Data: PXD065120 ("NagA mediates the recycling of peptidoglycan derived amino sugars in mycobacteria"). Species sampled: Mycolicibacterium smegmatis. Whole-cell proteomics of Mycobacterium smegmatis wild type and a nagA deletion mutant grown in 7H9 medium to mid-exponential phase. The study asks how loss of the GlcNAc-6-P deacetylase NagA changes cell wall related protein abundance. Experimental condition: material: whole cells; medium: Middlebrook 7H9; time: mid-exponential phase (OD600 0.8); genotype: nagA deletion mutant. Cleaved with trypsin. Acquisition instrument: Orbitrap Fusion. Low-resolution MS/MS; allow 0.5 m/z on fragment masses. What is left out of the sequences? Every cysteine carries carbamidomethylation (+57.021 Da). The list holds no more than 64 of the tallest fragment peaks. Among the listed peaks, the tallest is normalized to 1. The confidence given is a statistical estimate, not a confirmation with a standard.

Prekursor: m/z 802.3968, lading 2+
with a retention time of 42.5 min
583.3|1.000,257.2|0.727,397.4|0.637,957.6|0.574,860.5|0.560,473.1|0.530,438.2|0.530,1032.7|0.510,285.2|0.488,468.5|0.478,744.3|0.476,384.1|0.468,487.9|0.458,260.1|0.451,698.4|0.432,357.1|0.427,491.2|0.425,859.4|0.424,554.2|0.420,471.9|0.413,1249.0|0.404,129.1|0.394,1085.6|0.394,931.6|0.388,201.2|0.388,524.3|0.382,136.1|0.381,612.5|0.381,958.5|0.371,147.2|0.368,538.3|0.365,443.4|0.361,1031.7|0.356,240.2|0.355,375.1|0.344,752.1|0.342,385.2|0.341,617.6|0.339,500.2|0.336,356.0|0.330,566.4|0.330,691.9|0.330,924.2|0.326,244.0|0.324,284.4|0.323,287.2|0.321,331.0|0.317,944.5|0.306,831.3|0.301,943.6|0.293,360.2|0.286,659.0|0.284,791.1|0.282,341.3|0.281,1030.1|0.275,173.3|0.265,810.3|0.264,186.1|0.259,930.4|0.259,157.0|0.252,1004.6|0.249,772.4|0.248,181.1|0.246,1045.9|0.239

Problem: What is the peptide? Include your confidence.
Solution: VGQAYQSATDWHLK
Chance of being right: 0.99
Competing matches: none close

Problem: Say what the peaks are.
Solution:
y1: 147.2
y2: 260.1
y3: 397.4
y4: 583.3
y5: 698.4
y8: 957.6
y9: 1085.6
b2: 157.0
b3: 285.2
b10-NH3: 1004.6
a3: 257.2
a2 or y1-H2O: 129.1
Imm-Y: 136.1
y8 iso1: 958.5

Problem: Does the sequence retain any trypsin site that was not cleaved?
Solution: No missed sites.

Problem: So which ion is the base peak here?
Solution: Peak at m/z 583.3, assigned y4: the last 4 residues (WHLK), charge 1+.

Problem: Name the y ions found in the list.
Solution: y1, y2, y3, y4, y5, y8 and y9.